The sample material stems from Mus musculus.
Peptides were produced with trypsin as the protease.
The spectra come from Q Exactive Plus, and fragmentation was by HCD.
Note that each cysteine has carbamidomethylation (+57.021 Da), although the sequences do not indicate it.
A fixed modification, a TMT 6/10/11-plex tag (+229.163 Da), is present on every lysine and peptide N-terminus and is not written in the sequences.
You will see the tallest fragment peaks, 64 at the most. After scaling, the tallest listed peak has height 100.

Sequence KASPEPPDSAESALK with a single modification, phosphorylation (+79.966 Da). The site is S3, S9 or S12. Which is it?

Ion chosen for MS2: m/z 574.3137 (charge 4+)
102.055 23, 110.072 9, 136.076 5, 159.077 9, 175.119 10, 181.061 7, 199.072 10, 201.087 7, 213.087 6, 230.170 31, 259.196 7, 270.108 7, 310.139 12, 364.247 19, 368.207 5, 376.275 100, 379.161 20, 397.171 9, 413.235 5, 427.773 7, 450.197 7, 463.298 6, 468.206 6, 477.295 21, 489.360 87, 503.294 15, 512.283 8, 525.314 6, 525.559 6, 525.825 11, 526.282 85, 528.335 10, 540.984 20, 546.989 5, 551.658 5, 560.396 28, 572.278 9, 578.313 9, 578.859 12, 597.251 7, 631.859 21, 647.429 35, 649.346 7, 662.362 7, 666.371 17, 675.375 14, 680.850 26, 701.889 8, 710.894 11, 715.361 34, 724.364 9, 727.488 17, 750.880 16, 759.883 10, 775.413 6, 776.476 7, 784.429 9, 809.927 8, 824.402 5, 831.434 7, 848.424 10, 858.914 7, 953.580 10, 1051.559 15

The site is S3, and the peptide is written KAS(ph)PEPPDSAESALK. b5^2 at 526.282, b8^2 at 680.850 and b5 at 1051.559 will fit S3 but will not fit S9. There is a fit between b5^2 at 526.282, y4 at 647.429 and b8^2 at 680.850 and S3, and none between b5^2 at 526.282, y4 at 647.429 and b8^2 at 680.850 and S12.

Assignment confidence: 99%
Interpreted peaks: 376.275 y1; 489.360 y2; 560.396 y3; 647.429 y4; 776.476 y5; 413.235 b3^2; 1051.559 b5; 526.282 b5^2; 680.850 b8^2; 724.364 b9^2; 759.883 b10^2; 824.402 b11^2; 727.488 b3-H3PO4; 364.247 b3-H3PO4^2; 953.580 b5-H3PO4; 477.295 b5-H3PO4^2; 525.825 b6-H3PO4^2; 631.859 b8-H3PO4^2; 675.375 b9-H3PO4^2; 715.361 b9-H2O^2; 710.894 b10-H3PO4^2; 750.880 b10-H2O^2; 775.413 b11-H3PO4^2; 858.914 b12-H2O^2; 159.077 int(SA); 201.087 int(AE); 213.087 int(PD); 310.139 int(PPD); 397.171 int(PPDS); 468.206 int(PPDSA); 597.251 int(PPDSAE); 102.055 imm E; 230.170 cleaved tag